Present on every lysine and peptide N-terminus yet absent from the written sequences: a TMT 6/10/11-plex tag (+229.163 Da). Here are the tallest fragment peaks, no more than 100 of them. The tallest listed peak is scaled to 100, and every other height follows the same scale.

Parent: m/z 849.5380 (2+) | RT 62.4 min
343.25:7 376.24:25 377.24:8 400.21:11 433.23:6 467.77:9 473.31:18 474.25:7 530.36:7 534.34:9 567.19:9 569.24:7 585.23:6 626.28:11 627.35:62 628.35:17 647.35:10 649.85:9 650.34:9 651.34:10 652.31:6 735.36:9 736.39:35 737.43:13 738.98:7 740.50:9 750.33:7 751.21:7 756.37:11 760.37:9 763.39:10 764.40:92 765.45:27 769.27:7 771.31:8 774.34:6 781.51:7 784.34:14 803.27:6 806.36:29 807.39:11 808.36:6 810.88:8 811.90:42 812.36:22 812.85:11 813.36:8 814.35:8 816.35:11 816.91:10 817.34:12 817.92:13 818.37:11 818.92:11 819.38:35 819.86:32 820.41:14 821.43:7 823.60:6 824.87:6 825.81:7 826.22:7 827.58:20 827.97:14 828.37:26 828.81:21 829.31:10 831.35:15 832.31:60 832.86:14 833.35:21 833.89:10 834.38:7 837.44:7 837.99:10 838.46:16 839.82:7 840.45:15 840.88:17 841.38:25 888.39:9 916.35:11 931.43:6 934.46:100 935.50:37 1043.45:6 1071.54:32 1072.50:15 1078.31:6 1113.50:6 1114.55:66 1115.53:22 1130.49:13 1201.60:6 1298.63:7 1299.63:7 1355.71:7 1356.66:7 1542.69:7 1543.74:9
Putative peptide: LGPPGLPPLPGPK
Match probability: 0.99
Modifications: only the fixed ones; Molecular formula: C76[13C]8H138N16[15N]2O18; Error: -1.8 ppm; Matched intensity: 36%; Taxon: Homo sapiens; Residues the ladder does not order: P4-G5
Labelled peaks:
m/z 343.25: b1
m/z 376.24: y1
m/z 377.24: y1 isotope
m/z 400.21: b2
m/z 467.77: y7^2
m/z 473.31: y2
m/z 474.25: y2 isotope
m/z 530.36: y3
m/z 627.35: y4
m/z 628.35: y4 isotope
m/z 649.85: y11^2
m/z 651.34: b5
m/z 740.50: y5
m/z 764.40: b6
m/z 765.45: b6 isotope
m/z 837.44: y6
m/z 840.45: precursor-H2O^2
m/z 934.46: y7
m/z 935.50: y7 isotope
m/z 1071.54: b9
m/z 1072.50: b9 isotope
m/z 1201.60: y10
m/z 1298.63: y11
m/z 1299.63: y11 isotope
m/z 1355.71: y12
m/z 1356.66: y12 isotope

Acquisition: Source organism: Homo sapiens. TMT-labelled desalted peptides; nanoAcquity C18 trap and BEH C18 column, 120 min acetonitrile gradient; Orbitrap Fusion, HCD top-20 with oxonium-ion-triggered EThcD. Protease: trypsin. Instrument = LTQ Orbitrap; fragmentation = CID. Fragments were measured at unit resolution, so match them within 0.5 m/z.